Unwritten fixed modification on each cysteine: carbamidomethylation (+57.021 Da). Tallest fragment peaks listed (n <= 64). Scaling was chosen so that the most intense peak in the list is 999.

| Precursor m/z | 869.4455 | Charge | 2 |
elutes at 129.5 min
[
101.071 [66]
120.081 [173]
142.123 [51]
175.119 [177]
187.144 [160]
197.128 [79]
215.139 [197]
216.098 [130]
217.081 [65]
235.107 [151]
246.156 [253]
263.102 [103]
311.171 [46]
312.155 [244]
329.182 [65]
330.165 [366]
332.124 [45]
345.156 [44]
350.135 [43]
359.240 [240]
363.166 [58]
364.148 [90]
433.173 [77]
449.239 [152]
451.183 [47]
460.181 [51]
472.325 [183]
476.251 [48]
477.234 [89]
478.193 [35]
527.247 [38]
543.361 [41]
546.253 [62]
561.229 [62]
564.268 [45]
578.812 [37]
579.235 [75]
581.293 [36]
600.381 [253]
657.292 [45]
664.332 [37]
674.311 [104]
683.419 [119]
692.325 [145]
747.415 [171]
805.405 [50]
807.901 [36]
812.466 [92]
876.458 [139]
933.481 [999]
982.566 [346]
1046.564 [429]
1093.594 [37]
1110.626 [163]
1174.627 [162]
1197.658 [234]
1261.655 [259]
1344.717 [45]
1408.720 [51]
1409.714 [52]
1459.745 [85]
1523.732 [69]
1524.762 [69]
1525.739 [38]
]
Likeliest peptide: ITDFSQLGEM[Oxidation]GALLAR
Confidence: 99%
Modifications: oxidation on M10
Molecular formula: C75H124N20O25S
Theoretical neutral mass: 1736.8767 Da
Explained intensity: 92%
Order not fixed by the main ion series: I1-T2
Peaks accounted for:
[
101.071 [66] = imm Q
120.081 [173] = imm F
142.123 [51] = ?
175.119 [177] = y1
187.144 [160] = a2
197.128 [79] = b2-H2O
215.139 [197] = b2
216.098 [130] = SQ internal
217.081 [65] = TD internal
235.107 [151] = FS internal
246.156 [253] = y2
263.102 [103] = DF internal
311.171 [46] = SQL-H2O internal
312.155 [244] = b3-H2O
329.182 [65] = SQL internal
330.165 [366] = b3
332.124 [45] = DFS-H2O internal
345.156 [44] = FSQ-H2O internal
350.135 [43] = DFS internal
359.240 [240] = y3
363.166 [58] = FSQ internal
364.148 [90] = TDF internal
433.173 [77] = ?
449.239 [152] = a4
451.183 [47] = TDFS internal
460.181 [51] = ?
472.325 [183] = y4
476.251 [48] = FSQL internal
477.234 [89] = b4
478.193 [35] = DFSQ internal
527.247 [38] = ?
543.361 [41] = y5
546.253 [62] = b5-H2O
561.229 [62] = ?
564.268 [45] = b5
578.812 [37] = y11-H2O(2+)
579.235 [75] = ?
581.293 [36] = ?
600.381 [253] = y6
657.292 [45] = ?
664.332 [37] = a6
674.311 [104] = b6-H2O
683.419 [119] = y7-CH4SO
692.325 [145] = b6
747.415 [171] = y7
805.405 [50] = b7
807.901 [36] = ?
812.466 [92] = y8-CH4SO
876.458 [139] = y8
933.481 [999] = y9
982.566 [346] = y10-CH4SO
1046.564 [429] = y10
1093.594 [37] = ?
1110.626 [163] = y11-CH4SO
1174.627 [162] = y11
1197.658 [234] = y12-CH4SO
1261.655 [259] = y12
1344.717 [45] = y13-CH4SO
1408.720 [51] = y13
1409.714 [52] = y13 iso1
1459.745 [85] = y14-CH4SO
1523.732 [69] = ?
1524.762 [69] = ?
1525.739 [38] = ?
]

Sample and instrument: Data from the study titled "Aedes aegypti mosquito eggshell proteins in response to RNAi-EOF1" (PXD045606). Origin (species): Aedes aegypti aegypti. Experimental condition: material: eggshell from mature ovarian follicles; extract: 6 M guanidine hydrochloride extraction, gel band; time: 4 days after blood meal. Proteins were proteolysed with trypsin. Note that the instrument was Q Exactive Plus.